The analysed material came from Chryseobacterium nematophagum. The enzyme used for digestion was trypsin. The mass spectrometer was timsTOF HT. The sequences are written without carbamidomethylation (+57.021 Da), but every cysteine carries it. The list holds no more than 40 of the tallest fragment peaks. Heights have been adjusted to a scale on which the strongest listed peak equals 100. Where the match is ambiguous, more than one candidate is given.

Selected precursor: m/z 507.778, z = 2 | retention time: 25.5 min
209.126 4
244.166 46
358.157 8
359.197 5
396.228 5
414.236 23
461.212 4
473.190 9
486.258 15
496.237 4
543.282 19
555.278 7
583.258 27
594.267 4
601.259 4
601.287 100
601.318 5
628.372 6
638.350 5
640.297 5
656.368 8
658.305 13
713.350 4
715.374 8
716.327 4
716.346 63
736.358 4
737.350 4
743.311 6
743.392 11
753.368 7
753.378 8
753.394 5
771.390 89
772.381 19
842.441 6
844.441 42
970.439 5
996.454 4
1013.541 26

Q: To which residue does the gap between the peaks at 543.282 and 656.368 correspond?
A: The separation is 113.086, consistent with leucine or isoleucine (L/I) at residue mass 113.084.

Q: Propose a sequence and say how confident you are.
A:
- GLKDELDPK	0.99

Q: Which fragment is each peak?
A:
ion	m/z
y2	244.17
y3	359.20
y5	601.32
y6	716.35
y7	844.44
b4	414.24
b5	543.28
b6	656.37
b7	771.39
b4-H2O	396.23
b6-H2O	638.35
b7-H2O	753.38
a6	628.37
a7	743.39
internal DELD	473.19
internal LKDE	486.26

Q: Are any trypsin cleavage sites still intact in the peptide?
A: 1 missed, following K3.

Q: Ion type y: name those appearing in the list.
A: y2, y3, y5, y6 and y7.

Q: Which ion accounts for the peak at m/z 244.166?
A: The ion observed at m/z 244.166 is y2. It represents the last 2 residues (PK), charge 1+.